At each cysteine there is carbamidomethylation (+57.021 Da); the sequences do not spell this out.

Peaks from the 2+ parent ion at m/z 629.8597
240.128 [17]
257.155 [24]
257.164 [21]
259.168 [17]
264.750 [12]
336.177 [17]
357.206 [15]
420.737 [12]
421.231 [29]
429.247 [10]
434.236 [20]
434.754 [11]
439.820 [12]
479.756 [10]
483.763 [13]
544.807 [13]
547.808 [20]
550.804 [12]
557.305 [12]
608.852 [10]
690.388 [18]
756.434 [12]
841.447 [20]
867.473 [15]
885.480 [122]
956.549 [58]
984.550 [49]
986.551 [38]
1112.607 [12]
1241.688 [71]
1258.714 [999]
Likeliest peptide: VALREGSATVQK
Probability: 0.99
Formula: C53H95N17O18; Mass error: +0.6 ppm; Protein's organism: Brucella abortus; Precursor neutral mass: 1257.705 Da
Peak assignments: {"b9-H2O^2+": 434.236, "y9-NH3^2+": 479.756, "y10^2+": 544.807, "b11-H2O^2+": 547.808, "b9-H2O": 867.473, "b9": 885.480, "a10": 956.549, "b10": 984.550, "b11": 1112.607, "precursor": 1258.714}

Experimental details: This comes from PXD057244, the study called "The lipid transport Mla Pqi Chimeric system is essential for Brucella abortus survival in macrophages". Organism of origin: Brucella abortus. Recorded for this sample: material: cell lysate; extract: Strep-tag affinity pull-down of MpcA (MagStrep XT beads). Proteolysis: trypsin. Instrument | timsTOF Pro.